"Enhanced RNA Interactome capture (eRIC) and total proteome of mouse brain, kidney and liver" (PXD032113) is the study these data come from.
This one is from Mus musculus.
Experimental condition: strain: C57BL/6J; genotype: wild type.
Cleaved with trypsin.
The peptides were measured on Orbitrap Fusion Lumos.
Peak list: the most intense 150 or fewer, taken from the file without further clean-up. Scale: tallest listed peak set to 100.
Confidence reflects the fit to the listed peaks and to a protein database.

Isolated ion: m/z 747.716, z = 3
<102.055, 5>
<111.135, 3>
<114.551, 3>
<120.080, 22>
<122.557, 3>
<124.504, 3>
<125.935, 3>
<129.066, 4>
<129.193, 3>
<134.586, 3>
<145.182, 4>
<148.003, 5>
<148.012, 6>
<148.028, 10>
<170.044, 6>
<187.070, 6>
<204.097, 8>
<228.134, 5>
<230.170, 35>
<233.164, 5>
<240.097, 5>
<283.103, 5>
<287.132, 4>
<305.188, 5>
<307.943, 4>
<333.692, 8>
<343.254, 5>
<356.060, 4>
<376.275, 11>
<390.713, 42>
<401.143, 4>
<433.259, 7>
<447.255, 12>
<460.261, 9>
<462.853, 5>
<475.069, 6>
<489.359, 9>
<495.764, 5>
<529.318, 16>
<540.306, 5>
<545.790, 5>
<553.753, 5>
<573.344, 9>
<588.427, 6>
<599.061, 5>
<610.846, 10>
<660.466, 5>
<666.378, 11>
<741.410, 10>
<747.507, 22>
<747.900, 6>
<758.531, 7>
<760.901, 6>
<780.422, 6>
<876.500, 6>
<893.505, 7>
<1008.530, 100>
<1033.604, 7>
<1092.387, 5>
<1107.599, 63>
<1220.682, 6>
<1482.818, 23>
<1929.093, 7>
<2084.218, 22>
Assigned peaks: 204.097 -> y2 | 343.254 -> b1 | 529.318 -> b3 | 666.378 -> b4 | 333.692 -> b4++ | 780.422 -> b5 | 390.713 -> b5++ | 893.505 -> b6 | 447.255 -> b6++ | 1008.530 -> b7 | 1107.599 -> b8 | 1220.682 -> b9 | 610.846 -> b9++ | 760.901 -> b12++ | 187.070 -> y2-NH3 | 495.764 -> b7-H2O++ | 545.790 -> b8-NH3++ | 228.134 -> int. NI | 102.055 -> imm(E) | 120.080 -> imm(F) | 230.170 -> intact tag
Assignment: (+229.16)-LGEHNIDVLEGNEQFINA
Est. probability: 0.99
Other contenders: n/a
Modified residues: a TMT 6/10/11-plex tag on the N-terminus | Calculated mass: 2240.1276 Da | Matched intensity: 57% | Bond coverage: 10 of 17 | Protein match: Trypsin (P00761) | Organism: Sus scrofa | Termini: one end was not made by the enzyme | Order not shown by the fragments: G2-E3, E10-N12, E13-I16, N17-A18